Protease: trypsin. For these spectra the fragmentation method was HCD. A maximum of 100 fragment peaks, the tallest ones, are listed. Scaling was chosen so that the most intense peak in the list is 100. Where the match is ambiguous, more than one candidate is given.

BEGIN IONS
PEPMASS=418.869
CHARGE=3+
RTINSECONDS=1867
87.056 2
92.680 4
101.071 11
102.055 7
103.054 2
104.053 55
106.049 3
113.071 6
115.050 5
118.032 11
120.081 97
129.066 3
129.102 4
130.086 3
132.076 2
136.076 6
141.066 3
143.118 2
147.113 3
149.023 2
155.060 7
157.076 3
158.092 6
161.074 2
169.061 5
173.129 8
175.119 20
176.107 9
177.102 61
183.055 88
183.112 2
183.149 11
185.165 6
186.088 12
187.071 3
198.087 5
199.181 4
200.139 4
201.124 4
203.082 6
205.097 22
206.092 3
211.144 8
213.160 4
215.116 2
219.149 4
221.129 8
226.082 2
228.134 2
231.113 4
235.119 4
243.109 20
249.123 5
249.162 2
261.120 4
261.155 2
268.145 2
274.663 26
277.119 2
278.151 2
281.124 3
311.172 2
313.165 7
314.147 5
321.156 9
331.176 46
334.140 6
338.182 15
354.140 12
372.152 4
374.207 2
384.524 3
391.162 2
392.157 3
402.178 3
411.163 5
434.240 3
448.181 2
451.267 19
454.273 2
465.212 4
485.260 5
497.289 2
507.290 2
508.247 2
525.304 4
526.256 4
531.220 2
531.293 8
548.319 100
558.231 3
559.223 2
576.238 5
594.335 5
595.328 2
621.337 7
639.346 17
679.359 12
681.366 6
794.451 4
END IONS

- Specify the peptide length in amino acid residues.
  Peptide length = 11 residues.

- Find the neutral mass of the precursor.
  The expression (m/z − 1.00728) × 3 evaluates to 1253.585 Da.

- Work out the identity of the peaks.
  internal-GG-CO (87.056); imm. Q (101.071); imm. E (102.055); imm. M (104.053); internal-GG (115.050); imm. F (120.081); imm. Y (136.076); y1-NH3 (158.092); internal-EG-H2O (169.061); y1 (175.119); a2 (177.102); internal-PL-CO (183.149); internal-GQ (186.088); internal-EG (187.071); b2 (205.097); internal-PL (211.144); internal-GGQ (243.109); internal-FE-CO (249.123); y4^2+ (274.663); internal-FE (277.119); y2-NH3 (321.156); b3 (334.140); y2 (338.182); internal-EGGQ (372.152); internal-PLY (374.207); b4 (391.162); y3-NH3 (434.240); b5 (448.181); y3 (451.267); y4-NH3 (531.293); y4 (548.319); b6-H2O (558.231); b6 (576.238); y5 (679.359)

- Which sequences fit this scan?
  #1 GFEGGQMPLYR | 85%
#2 GFEGGQMPIYR | 10%
Leucine and isoleucine cannot be told apart here.